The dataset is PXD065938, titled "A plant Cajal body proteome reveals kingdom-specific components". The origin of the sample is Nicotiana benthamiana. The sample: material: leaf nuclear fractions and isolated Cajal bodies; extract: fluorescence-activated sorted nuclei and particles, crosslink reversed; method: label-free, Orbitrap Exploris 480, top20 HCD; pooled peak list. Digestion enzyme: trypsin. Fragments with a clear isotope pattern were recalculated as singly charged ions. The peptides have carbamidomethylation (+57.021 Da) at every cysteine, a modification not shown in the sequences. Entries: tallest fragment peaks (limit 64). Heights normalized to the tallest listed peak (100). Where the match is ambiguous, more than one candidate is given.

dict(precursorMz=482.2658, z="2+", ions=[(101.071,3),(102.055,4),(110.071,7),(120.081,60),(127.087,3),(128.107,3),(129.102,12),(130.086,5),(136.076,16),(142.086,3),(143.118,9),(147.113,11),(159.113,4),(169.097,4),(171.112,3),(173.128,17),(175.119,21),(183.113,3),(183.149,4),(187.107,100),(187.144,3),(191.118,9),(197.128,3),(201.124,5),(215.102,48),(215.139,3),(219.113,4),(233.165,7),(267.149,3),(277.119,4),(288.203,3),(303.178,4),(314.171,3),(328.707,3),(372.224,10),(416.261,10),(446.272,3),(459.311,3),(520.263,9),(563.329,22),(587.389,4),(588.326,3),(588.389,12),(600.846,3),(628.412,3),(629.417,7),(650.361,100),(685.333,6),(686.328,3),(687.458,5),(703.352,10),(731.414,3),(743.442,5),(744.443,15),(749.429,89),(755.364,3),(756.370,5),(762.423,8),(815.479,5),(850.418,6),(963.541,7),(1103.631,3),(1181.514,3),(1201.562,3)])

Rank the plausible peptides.
  DVVSFLQR	firm, 99%

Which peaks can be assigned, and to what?
- 650.361: y5
- 187.107: a2
- 749.429: y6
- 120.081: imm F
- 215.102: b2
- 563.329: y4
- 175.119: y1
- 416.261: y3
- 303.178: y2
- 314.171: b3
- 731.414: y6-H2O
- 101.071: imm Q

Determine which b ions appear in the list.
b2 and b3.

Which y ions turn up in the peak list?
y1, y2, y3, y4, y5 and y6.

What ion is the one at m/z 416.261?
Identity of m/z 416.261: y3 - the last 3 residues (LQR), charge 1+.

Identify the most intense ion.
The signal at m/z 650.361 corresponds to y5, namely the last 5 residues (SFLQR), charge 1+.